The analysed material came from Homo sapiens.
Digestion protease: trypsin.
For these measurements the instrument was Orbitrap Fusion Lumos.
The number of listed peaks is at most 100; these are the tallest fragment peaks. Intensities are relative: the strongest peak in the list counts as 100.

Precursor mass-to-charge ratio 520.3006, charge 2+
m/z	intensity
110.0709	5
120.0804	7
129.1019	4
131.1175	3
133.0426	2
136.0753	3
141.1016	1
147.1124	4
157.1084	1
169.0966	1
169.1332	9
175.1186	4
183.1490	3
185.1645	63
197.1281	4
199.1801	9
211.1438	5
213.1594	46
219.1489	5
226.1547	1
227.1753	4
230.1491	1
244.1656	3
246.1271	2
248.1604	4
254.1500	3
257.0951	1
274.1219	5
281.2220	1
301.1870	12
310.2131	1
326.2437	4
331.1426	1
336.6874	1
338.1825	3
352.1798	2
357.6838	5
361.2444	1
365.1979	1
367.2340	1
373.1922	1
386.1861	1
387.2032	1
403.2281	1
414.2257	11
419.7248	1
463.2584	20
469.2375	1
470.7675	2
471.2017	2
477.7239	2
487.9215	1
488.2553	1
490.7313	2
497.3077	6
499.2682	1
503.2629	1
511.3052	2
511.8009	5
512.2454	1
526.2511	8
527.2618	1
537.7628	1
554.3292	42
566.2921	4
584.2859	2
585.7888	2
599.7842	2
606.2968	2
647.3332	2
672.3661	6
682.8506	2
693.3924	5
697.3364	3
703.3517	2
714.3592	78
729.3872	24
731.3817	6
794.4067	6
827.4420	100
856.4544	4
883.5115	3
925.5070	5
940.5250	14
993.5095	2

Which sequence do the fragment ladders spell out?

The precursor's neutral mass is 1038.587 Da, given m/z 520.3006 and charge 2+.

y series from the C-terminal end, starting value H2O + H+ (19.018):
y1 147.1124: +128.0946 = K
y2 244.1656: +97.0532 = P
y3 301.1870: +57.0214 = G
y5 497.3077: +196.1207 = a gap consistent with P + V
y6 554.3292: +57.0215 = G
y7 714.3592: +160.0300 = C(+57.02)
y8 827.4420: +113.0828 = L/I
y9 940.5250: +113.0830 = L/I
MH+ exceeds the last y ion by 99.07, corresponding to V

b ladder, starting at 1.007 for a proton, read from the N-terminus:
b2 213.1594: +212.1521 = a gap consistent with L/I + V
b3 326.2437: +113.0843 = L/I

Result: VLLC[Carbamidomethyl]G[196.1207 Da]GPK, incomplete where a mass is shown. L stands for leucine or isoleucine, which have the same mass.

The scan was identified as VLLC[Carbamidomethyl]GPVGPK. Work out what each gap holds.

PV weighs 196.121, for the gap of 196.1207.
Its calculated mass is 1038.590 Da, and the precursor gives 1038.587.

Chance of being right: 99%
Identified fragments: 147.1124 is y1 +K; 244.1656 is y2 +P; 301.1870 is y3 +G; 497.3077 is y5 +PV; 554.3292 is y6 +G; 714.3592 is y7 +C[Carbamidomethyl]; 357.6838 is y7++; 827.4420 is y8 +L; 414.2257 is y8++; 940.5250 is y9 +L; 470.7675 is y9++; 213.1594 is b2 +VL; 326.2437 is b3 +L; 129.1019 is y1-H2O; 226.1547 is y2-H2O; 697.3364 is y7-NH3; 185.1645 is a2; 169.1332 is PV-CO internal; 197.1281 is PV internal; 199.1801 is LL-CO internal; 227.1753 is LL internal; 246.1271 is LC[Carbamidomethyl]-CO internal; 254.1500 is GPV internal; 274.1219 is LC[Carbamidomethyl] internal; 331.1426 is LC[Carbamidomethyl]G internal; 387.2032 is LLC[Carbamidomethyl] internal; 133.0426 is imm C(cam)